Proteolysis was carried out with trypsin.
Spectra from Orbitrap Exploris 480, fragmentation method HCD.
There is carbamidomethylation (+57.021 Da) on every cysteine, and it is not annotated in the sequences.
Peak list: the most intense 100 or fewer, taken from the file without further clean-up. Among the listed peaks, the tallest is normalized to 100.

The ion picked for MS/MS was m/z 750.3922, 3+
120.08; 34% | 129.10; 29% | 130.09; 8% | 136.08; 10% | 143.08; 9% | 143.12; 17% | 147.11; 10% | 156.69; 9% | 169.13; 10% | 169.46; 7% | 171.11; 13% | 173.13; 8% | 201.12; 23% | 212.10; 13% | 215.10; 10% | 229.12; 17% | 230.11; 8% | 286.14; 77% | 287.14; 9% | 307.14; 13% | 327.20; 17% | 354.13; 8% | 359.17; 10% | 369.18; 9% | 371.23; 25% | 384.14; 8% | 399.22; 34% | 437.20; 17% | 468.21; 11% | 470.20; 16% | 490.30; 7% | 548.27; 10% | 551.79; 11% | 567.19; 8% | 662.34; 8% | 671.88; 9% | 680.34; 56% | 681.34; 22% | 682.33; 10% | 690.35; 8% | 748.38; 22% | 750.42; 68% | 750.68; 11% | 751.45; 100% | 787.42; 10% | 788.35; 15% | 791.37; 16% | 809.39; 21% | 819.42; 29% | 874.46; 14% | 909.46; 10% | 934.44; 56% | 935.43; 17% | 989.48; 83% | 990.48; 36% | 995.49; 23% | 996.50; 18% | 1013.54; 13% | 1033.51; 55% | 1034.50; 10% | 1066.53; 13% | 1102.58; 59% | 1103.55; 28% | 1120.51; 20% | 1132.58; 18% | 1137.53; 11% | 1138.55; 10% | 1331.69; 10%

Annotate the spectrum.
y5 at 680.34, immonium F at 120.08, y1-H2O at 129.10, y8 at 995.49, y5 iso1 at 681.34, y6 at 809.39, y8 iso1 at 996.50, int. PTK at 327.20, y3 at 470.20, y6-H2O at 791.37, y9 at 1066.53, b3-H2O at 212.10, y2 at 307.14, b10 at 1013.54, b4-H2O at 359.17, y1 at 147.11, immonium Y at 136.08, b2 at 143.08, y1-NH3 at 130.09, b3 at 230.11

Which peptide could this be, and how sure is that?
AASFNPTKPVVAASVEPLYCK
Assignment confidence: 99%

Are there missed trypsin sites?
No site was missed.